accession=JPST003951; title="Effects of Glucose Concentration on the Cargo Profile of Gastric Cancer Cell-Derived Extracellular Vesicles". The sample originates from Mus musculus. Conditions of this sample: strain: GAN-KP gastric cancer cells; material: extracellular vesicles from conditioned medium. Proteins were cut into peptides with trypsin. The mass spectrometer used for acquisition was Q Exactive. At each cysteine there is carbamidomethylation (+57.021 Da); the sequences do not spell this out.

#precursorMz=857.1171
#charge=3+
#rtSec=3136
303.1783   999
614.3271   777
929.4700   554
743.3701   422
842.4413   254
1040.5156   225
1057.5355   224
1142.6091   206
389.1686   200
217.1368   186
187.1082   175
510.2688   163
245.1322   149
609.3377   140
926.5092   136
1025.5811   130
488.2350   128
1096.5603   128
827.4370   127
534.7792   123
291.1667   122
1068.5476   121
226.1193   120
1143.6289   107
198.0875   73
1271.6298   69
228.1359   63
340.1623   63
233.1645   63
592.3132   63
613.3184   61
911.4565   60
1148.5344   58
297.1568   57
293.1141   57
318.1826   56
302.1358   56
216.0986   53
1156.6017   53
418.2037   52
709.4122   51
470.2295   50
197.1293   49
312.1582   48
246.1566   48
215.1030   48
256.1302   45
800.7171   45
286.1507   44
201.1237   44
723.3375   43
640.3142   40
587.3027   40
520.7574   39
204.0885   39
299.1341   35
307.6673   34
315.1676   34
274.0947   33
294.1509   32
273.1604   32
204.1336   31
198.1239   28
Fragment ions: 187.1082 -> internal-VS, 197.1293 -> internal-PV, 198.0875 -> internal-QS-H2O, 198.1239 -> internal-PQ-CO, 215.1030 -> internal-VD, 216.0986 -> internal-QS, 226.1193 -> internal-PQ, 228.1359 -> internal-VQ, 286.1507 -> y2-NH3, 297.1568 -> internal-VQS-H2O, 302.1358 -> internal-SVD, 303.1783 -> y2, 307.6673 -> y5 2+, 312.1582 -> internal-PVD, 315.1676 -> internal-VQS, 318.1826 -> b3, 340.1623 -> internal-PQN, 389.1686 -> internal-SSVD, 418.2037 -> y3, 510.2688 -> internal-PQNGL, 520.7574 -> y9-NH3 2+, 609.3377 -> internal-PQNGLV, 614.3271 -> y5, 640.3142 -> b6-NH3, 743.3701 -> y6, 827.4370 -> b8, 842.4413 -> y7, 911.4565 -> y8-H2O, 926.5092 -> b9, 929.4700 -> y8, 1025.5811 -> b10, 1040.5156 -> y9-NH3, 1057.5355 -> y9, 1156.6017 -> y10, 1271.6298 -> y11
Top hit: AVFPQNGLVVSSVDVQSVEPVDQR (99%)
PTMs: none | Elemental formula: C112H181N31O38 | Calculated monoisotopic mass: 2568.3184 Da | Precursor error: +4.3 ppm | Bond coverage: 13 of 23 | Taxon: Mus musculus | Measured neutral mass: 2568.329 Da